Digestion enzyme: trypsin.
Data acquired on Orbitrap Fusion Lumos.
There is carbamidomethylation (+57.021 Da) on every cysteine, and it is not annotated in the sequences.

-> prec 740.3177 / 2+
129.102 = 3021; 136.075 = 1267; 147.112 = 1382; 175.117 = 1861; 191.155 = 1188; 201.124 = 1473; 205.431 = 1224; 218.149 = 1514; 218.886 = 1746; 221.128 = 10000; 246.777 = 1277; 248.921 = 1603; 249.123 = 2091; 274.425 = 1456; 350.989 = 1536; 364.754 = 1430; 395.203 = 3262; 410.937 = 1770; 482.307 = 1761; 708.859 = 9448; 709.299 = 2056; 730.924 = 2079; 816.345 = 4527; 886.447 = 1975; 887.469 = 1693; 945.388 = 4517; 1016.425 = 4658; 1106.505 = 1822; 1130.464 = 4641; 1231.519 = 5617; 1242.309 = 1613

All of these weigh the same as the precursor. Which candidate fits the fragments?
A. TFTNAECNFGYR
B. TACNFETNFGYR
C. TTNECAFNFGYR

Choice A, TFTNAECNFGYR.

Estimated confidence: secure
What each peak is:
136.08  Imm-Y
175.12  y1
221.13  a2
249.12  b2
395.20  y3
816.35  y6
945.39  y7
1016.43  y8
1130.46  y9
1231.52  y10